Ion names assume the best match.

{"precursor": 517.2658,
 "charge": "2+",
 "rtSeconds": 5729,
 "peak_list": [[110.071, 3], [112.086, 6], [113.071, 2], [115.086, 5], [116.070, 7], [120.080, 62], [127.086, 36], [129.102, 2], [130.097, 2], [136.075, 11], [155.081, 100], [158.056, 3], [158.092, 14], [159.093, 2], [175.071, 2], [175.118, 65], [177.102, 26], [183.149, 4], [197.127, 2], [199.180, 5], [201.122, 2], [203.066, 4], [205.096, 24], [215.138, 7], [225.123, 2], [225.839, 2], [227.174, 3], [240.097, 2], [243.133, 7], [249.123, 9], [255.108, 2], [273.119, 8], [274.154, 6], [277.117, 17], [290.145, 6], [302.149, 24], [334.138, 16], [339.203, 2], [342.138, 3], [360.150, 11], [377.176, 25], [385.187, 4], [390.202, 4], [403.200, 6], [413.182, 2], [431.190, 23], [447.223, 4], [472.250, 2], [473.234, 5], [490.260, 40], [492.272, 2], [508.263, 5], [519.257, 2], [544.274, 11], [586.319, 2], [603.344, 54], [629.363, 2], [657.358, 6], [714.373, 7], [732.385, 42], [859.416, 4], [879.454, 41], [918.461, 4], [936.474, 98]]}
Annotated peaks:
- 175.118: y1 +R
- 290.145: y2 +D
- 377.176: y3 +S
- 490.260: y4 +L
- 473.234: b5
- 544.274: b6 +A
- 657.358: b7 +L
- 859.416: b9 +SD
- 158.092: y1-NH3
- 273.119: y2-NH3
- 360.150: y3-NH3
- 472.250: y4-H2O
- 629.363: a7
- 508.263: prec-H2O++
- 112.086: R-NH3 immonium
Candidates, best first:
1. KDSAAALSDR 0.99
PTMs: none
Molecular formula: C41H72N14O17
Calculated monoisotopic mass: 1032.5200 Da
Precursor error: -2.8 ppm
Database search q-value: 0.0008
Source protein: Rap guanine nucleotide exchange factor 5 (RAPGEF5, Q92565)
Protein positions: 16-25
Organism: Homo sapiens
Neutral mass: 1032.517 Da
Order not shown by the fragments: K1-A5

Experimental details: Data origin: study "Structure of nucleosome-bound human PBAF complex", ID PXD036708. Taxonomy: Homo sapiens. Proteins were proteolysed with trypsin. Which instrument and fragmentation? Q Exactive and HCD.